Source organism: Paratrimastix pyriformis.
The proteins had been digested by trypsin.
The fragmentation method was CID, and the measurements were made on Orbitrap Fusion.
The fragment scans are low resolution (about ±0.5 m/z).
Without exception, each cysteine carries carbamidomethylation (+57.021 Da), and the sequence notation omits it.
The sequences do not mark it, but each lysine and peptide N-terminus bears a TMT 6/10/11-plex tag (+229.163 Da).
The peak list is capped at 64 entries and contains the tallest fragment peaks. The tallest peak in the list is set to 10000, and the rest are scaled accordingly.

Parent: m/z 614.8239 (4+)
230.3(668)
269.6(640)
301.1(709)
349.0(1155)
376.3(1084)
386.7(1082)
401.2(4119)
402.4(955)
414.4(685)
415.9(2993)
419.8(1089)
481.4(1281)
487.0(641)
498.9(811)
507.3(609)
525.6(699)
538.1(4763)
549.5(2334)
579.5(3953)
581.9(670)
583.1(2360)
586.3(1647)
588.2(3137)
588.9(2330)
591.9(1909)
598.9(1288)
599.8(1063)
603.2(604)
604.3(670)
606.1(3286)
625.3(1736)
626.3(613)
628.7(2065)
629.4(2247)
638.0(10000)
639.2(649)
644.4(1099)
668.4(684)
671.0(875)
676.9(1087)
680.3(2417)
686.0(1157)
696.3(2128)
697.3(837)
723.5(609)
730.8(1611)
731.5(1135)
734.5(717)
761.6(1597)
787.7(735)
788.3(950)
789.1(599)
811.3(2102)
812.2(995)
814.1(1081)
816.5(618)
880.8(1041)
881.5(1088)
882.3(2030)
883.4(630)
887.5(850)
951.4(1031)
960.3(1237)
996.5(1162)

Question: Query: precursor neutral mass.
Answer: M = (m/z − 1.00728) × 4 = 2455.266 Da.

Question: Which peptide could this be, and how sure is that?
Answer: AKGDMITVWNADASHPER
Confidence: secure, 99%

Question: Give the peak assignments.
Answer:
  269.6 y4++
  301.1 b1+
  401.2 y3+
  415.9 b4++
  481.4 b5++
  498.9 y9++
  538.1 b6++ or y4+
  588.2 b7++
  591.9 y10++
  625.3 y5+
  626.3 y5+ isotope
  638.0 b8++
  696.3 y6+
  697.3 y6+ isotope
  730.8 b9++
  811.3 y7+
  812.2 y7+ isotope
  814.1 y14++
  880.8 b12++
  882.3 y8+
  883.4 y8+ isotope
  960.3 b14++
  996.5 y9+

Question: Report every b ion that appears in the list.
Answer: b1, b4, b5, b7, b8, b9, b12 and b14.